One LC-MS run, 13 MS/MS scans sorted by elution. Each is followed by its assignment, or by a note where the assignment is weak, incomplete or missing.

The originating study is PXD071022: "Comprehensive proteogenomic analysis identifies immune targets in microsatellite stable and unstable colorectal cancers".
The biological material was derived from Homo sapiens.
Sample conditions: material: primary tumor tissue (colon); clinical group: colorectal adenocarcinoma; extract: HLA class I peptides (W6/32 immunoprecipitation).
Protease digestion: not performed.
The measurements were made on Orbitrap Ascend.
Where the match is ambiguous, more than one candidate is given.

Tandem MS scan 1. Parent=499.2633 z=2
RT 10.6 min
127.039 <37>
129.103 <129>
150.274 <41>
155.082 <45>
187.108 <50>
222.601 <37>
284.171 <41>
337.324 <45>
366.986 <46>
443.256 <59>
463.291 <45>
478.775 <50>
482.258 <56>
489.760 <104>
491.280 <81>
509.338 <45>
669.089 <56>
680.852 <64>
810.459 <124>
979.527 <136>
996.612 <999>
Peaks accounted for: none made
Peptide call: no peptide assigned
Observed mass: 996.512 Da

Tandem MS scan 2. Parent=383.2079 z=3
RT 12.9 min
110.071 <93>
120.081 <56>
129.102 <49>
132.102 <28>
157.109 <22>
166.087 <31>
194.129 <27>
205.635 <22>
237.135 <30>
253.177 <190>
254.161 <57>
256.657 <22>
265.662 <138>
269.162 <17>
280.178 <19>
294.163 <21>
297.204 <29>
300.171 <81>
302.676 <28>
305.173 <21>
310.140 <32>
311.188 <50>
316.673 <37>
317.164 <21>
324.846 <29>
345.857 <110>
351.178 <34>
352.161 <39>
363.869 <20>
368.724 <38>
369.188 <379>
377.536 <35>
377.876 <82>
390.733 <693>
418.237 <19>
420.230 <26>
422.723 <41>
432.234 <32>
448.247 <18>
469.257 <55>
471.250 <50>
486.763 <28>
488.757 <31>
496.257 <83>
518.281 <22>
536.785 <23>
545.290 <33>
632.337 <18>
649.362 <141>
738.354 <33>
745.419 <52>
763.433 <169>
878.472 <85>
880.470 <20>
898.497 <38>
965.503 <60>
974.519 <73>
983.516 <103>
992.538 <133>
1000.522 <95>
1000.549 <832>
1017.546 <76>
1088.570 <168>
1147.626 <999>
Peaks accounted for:
m/z 166.087: y1
m/z 310.140: y3
m/z 738.354: y8
m/z 496.257: y10++
m/z 254.161: b2
m/z 205.635: b3++
m/z 237.135: b2-NH3
m/z 878.472: b9-NH3
m/z 965.503: b10-NH3
m/z 377.536: parent-NH3+++
m/z 120.081: imm F
Peptide call: RPRSGGARGSF - 90%
Error: +1.1 ppm; Source protein: Transmembrane protein 160 (TMEM160, Q9NX00); Observed mass: 1146.602 Da; Order taken from the database: S4-R8, G9-S10

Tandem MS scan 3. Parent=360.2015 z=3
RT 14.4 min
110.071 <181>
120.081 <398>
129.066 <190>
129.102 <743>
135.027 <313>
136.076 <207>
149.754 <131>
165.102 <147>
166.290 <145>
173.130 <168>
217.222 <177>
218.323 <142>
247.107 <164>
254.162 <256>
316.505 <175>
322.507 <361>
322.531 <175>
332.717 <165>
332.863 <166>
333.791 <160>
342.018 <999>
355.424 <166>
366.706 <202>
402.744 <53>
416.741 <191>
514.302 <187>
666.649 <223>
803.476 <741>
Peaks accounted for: none made
Peptide call: none found
Observed mass: 1077.583 Da

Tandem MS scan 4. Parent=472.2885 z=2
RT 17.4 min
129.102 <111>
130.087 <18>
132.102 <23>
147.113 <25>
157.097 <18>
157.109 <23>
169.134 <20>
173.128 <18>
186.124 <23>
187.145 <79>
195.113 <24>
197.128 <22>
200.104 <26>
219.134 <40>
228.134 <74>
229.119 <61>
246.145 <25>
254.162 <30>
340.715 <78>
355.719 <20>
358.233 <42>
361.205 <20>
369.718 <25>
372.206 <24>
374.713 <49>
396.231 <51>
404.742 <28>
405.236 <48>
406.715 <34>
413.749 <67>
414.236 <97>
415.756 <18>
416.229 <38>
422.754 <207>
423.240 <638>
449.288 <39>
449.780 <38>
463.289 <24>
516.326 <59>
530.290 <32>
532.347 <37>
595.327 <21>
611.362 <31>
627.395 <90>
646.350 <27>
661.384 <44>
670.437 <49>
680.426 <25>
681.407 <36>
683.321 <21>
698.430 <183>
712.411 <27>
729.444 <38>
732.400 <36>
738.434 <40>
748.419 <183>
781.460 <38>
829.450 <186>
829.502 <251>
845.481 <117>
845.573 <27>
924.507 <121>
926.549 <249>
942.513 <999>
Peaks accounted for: none made
Peptide call: no peptide assigned
Observed mass: 942.562 Da

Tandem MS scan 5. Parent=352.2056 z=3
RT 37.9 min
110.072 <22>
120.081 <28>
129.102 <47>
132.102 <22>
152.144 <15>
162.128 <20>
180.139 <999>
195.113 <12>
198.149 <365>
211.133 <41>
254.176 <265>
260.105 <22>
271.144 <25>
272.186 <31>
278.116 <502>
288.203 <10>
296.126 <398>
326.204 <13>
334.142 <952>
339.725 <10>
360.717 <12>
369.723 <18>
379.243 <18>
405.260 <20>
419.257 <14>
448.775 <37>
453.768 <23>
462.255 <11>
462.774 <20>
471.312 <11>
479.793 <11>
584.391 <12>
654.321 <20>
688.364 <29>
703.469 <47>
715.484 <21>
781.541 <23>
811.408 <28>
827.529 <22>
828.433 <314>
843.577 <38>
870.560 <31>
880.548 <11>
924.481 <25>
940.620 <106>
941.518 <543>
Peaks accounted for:
m/z 132.102: y1
m/z 288.203: y2
m/z 688.364: y6
m/z 941.518: y8
m/z 462.255: b8++
Peptide call: IPREAAERL - 35%
Observed mass: 1053.595 Da

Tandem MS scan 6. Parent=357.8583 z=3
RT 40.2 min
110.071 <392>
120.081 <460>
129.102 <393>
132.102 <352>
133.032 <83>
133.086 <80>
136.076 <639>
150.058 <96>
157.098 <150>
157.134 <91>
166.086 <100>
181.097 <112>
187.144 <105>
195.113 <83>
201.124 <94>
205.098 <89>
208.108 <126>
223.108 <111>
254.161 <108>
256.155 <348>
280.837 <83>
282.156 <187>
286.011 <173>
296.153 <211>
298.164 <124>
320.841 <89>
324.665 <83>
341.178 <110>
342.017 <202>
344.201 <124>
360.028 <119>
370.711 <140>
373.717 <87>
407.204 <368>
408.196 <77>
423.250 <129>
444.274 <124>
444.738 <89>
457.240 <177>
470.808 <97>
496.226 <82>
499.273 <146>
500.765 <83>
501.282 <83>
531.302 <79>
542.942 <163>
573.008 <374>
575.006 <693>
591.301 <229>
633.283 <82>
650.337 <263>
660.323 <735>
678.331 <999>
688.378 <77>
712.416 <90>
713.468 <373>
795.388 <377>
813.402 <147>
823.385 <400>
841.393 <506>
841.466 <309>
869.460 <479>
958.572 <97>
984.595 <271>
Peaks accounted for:
m/z 132.102: y1
m/z 500.765: y8++
m/z 591.301: b5
m/z 296.153: b5++
m/z 678.331: b6
m/z 841.393: b7
m/z 660.323: b6-H2O
m/z 823.385: b7-H2O
m/z 650.337: a6
m/z 813.402: a7
m/z 110.071: imm H
m/z 136.076: imm Y
Peptide call: APREHSYVL - 95%
Error: +2.0 ppm; Source protein: Zinc finger protein 185 (ZNF185, O15231); Observed mass: 1070.553 Da; Order taken from the database: P2-H5

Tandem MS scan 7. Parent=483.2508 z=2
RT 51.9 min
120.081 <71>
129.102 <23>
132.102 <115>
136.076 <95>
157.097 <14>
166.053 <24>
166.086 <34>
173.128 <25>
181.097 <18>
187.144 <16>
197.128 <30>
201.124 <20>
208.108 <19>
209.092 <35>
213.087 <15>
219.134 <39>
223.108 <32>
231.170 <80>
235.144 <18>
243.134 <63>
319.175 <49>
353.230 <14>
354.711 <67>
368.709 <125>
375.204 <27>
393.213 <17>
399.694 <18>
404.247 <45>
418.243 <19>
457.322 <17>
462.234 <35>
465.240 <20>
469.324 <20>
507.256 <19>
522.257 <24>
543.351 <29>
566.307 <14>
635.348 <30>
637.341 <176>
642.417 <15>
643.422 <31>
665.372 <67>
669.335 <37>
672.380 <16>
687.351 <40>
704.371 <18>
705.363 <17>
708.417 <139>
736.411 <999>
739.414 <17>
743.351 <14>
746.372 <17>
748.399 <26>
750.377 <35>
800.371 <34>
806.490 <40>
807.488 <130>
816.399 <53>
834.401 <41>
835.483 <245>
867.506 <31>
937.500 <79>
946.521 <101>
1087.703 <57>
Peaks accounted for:
m/z 132.102: y1
m/z 507.256: b5
m/z 705.363: b7
m/z 834.401: b8
m/z 243.134: y2-H2O
m/z 635.348: y6-H2O
m/z 208.108: b2-H2O
m/z 209.092: b2-NH3
m/z 687.351: b7-H2O
m/z 816.399: b8-H2O
Peptide call: QPSPPPTEL - 55%
Observed mass: 964.487 Da
Likely co-fragmented peptide: VPRAPSGAVL (2+), giving b2 197.128, y2 231.170, b3 353.230, b7 665.372, b8 736.411, b9 835.483, y9 867.506

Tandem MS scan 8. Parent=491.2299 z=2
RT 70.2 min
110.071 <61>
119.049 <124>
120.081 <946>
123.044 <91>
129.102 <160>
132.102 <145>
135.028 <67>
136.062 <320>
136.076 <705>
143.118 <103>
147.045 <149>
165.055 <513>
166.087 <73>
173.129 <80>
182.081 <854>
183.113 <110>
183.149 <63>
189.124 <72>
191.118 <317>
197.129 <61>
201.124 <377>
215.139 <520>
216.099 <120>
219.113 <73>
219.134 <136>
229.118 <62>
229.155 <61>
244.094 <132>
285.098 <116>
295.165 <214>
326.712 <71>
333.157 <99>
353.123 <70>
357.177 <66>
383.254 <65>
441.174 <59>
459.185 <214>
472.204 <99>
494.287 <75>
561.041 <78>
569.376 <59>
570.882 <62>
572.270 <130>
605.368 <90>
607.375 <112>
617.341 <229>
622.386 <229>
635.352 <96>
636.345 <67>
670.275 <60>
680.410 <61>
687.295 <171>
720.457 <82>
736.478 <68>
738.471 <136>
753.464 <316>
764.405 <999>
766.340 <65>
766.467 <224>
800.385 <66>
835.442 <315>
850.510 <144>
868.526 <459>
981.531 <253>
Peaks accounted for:
m/z 182.081: y1
m/z 295.165: y2
m/z 216.099: b2
m/z 459.185: b4
m/z 572.270: b5
m/z 687.295: b6
m/z 800.385: b7
m/z 441.174: b4-H2O
m/z 670.275: b6-NH3
m/z 357.177: int DQI
m/z 472.204: int DQID
m/z 136.076: imm Y
Peptide call: NTDQIDLY - 90%
Error: +0.2 ppm; Source protein: Cleavage and polyadenylation specificity factor subunit 7 (CPSF7, Q8N684); Observed mass: 980.445 Da; Order taken from the database: N1-T2, D3-Q4

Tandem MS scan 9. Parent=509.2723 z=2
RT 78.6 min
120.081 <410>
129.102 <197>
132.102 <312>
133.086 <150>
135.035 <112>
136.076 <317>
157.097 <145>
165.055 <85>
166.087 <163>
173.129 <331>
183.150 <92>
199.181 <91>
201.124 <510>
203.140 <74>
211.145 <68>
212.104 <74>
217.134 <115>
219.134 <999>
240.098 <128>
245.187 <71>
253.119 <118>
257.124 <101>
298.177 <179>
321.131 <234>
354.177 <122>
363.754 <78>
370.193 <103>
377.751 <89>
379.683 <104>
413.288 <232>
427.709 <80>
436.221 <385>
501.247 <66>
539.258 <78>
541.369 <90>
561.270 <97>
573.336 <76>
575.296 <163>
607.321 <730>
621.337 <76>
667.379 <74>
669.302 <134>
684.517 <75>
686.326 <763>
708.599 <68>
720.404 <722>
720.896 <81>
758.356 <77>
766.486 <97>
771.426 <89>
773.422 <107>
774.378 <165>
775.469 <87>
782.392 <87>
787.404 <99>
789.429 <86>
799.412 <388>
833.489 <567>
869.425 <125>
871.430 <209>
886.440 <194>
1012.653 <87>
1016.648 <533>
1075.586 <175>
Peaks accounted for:
m/z 132.102: y1
m/z 219.134: y2
m/z 773.422: y7
m/z 501.247: b4
m/z 686.326: b6
m/z 799.412: b7
m/z 886.440: b8
m/z 201.124: y2-H2O
m/z 669.302: b6-NH3
m/z 782.392: b7-NH3
m/z 869.425: b8-NH3
m/z 217.134: a2
m/z 354.177: int PQQ
m/z 539.258: int PQQGQ
m/z 120.081: imm F
Peptide call: FPQQGQISL - 85%
Error: +0.9 ppm; Source protein: Glucocorticoid receptor (NR3C1, P04150); Observed mass: 1016.530 Da; Order taken from the database: F1-P2, G5-Q6

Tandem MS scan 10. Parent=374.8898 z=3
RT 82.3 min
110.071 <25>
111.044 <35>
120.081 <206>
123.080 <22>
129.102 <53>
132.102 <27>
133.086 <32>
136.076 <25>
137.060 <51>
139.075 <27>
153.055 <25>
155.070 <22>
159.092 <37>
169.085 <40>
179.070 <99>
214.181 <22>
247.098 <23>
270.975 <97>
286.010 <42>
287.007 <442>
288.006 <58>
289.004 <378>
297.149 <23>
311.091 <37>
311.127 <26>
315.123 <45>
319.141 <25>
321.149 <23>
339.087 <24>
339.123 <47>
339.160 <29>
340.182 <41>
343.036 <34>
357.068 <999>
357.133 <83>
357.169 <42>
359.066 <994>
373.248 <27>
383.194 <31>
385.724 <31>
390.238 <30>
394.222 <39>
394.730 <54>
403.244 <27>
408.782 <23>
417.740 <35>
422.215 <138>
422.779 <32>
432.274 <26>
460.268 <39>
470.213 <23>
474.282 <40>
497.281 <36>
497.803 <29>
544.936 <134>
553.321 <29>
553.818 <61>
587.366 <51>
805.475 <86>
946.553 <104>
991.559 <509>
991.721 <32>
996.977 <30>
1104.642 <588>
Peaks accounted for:
m/z 132.102: y1
m/z 474.282: y3
m/z 587.366: y4
m/z 497.803: y8++
m/z 805.475: b7
m/z 403.244: b7++
m/z 991.559: b8
m/z 422.215: b4-NH3
m/z 394.730: b7-NH3++
m/z 159.092: imm W
Peptide call: QPRGPLRWL - 90%
Error: +1.6 ppm; Source protein: 2-hydroxyacyl-CoA lyase 2 (ILVBL, A1L0T0); Observed mass: 1121.648 Da; Order taken from the database: P2-P5

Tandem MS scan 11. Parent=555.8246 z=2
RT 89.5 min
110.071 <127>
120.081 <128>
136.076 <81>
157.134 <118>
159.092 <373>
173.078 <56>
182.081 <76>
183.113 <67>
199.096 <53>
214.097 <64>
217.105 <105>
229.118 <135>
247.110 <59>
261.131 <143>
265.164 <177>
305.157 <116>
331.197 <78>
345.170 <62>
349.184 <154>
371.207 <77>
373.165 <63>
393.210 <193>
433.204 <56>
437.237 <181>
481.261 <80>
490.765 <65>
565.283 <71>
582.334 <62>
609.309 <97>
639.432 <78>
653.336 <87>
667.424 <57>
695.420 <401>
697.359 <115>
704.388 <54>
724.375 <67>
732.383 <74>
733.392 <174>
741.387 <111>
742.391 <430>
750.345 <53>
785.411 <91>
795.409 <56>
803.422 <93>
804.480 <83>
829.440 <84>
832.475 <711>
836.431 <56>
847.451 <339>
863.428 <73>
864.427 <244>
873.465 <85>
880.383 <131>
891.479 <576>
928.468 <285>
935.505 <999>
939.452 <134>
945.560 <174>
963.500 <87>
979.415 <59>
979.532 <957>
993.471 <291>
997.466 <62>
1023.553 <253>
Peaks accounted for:
m/z 265.164: y4++
m/z 582.334: b5
m/z 695.420: b6
m/z 832.475: b7
m/z 945.560: b8
m/z 667.424: a6
m/z 804.480: a7
m/z 110.071: imm H
m/z 120.081: imm F
Peptide call: RPSQLLHLF - 55%
Observed mass: 1109.635 Da

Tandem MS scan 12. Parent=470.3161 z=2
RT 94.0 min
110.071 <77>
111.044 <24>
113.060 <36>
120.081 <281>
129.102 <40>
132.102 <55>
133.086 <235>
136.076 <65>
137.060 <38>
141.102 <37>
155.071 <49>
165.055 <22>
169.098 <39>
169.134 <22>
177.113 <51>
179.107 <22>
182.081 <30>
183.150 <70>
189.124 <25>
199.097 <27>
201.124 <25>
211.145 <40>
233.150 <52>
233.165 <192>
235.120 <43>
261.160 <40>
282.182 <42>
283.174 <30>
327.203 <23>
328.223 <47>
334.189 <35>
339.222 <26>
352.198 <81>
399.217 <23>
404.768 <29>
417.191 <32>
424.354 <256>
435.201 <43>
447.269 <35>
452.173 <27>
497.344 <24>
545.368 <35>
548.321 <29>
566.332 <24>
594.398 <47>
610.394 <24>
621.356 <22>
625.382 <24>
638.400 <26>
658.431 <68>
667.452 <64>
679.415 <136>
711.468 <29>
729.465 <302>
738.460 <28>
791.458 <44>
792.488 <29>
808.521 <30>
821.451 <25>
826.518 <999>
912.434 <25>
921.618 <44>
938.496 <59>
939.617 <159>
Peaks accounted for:
m/z 132.102: y1
m/z 233.150: y2
m/z 545.368: y5
m/z 211.145: b2
m/z 282.182: b3
m/z 594.398: b6
m/z 404.768: b8++
m/z 328.223: y3-H2O
m/z 183.150: a2
Peptide call: LPAIKALTL - 90%
Error: +1.3 ppm; Source protein: Cullin-associated NEDD8-dissociated protein 2 (CAND2, O75155); Observed mass: 938.618 Da; Order taken from the database: L1-P2, K5-A6

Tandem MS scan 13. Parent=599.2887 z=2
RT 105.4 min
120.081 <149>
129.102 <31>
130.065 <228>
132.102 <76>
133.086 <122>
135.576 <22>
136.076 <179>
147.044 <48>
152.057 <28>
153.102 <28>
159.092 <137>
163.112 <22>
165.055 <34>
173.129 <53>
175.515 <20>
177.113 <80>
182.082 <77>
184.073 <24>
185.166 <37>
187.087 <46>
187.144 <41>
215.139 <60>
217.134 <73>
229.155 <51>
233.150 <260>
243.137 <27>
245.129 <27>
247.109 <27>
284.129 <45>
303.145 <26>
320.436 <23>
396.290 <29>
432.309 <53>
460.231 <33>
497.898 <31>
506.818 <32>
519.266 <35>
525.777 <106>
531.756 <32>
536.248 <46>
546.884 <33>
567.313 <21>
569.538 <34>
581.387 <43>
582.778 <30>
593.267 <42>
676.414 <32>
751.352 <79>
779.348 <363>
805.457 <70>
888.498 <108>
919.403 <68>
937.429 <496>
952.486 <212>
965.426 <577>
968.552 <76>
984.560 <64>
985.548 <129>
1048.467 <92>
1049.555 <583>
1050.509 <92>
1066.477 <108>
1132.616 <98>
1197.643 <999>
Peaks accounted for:
m/z 132.102: y1
m/z 233.150: y2
m/z 536.248: b4
m/z 593.267: b5
m/z 779.348: b6
m/z 965.426: b7
m/z 1066.477: b8
m/z 215.139: y2-H2O
m/z 303.145: b2-NH3
m/z 1048.467: b8-H2O
m/z 751.352: a6
m/z 937.429: a7
m/z 136.076: imm Y
m/z 159.092: imm W
Peptide call: YRSEGWWTL - 90%
Error: +1.2 ppm; Source protein: Trafficking protein particle complex subunit 11 (TRAPPC11, Q7Z392); Observed mass: 1196.563 Da; Order taken from the database: Y1-E4